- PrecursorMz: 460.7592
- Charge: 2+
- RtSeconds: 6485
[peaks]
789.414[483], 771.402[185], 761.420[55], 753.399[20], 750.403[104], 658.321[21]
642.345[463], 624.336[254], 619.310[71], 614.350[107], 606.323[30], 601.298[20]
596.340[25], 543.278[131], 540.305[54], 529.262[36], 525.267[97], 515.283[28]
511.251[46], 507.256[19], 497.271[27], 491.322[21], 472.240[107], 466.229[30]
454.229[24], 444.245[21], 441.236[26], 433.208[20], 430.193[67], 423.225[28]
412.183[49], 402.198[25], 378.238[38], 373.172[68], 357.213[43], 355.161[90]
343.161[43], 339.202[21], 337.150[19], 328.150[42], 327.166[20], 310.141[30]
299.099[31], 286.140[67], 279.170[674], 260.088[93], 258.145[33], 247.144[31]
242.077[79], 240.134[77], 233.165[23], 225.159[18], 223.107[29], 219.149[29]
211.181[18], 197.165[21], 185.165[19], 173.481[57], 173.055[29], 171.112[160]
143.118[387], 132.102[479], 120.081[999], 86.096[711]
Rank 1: GLDGSLVFL
Assignment confidence: 0.99
Alternative assignments: none in contention
PTMs: none | Chemical formula: C43H69N9O13 | Theoretical neutral mass: 919.5015 Da | Precursor mass error: +2.6 ppm | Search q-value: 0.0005
What each peak is:
- 120.081: imm F
- 86.096: imm L/I
- 279.170: y2
- 789.414: b8
- 132.102: y1
- 642.345: b7
- 143.118: a2
- 624.336: b7-H2O
- 771.402: b8-H2O
- 171.112: b2
- 543.278: b6
- 614.350: a7
- 750.403: y7
- 525.267: b6-H2O
- 260.088: internal DGS
- 242.077: internal DGS-H2O
- 373.172: internal LDGS
- 430.193: b5
- 286.140: b3
- 761.420: a8
- 412.183: b5-H2O
- 343.161: b4
- 357.213: internal GSLV
- 378.238: y3
- 258.145: a3
- 247.144: internal VF
- 173.055: internal DG
- 219.149: internal VF-CO
- 515.283: a6
- 402.198: a5
- 491.322: y4

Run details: The biological source of the sample is Homo sapiens. The sample: run type: fraction series; strain: SK-N-MC expressing HLA-A*02:01; material: cells; health: Ewing sarcoma; treatment: untreated; extract: HLA class I peptides (bb7.2 immunoprecipitation); fraction: 9. Protease digestion: not performed. MS used: Orbitrap Fusion.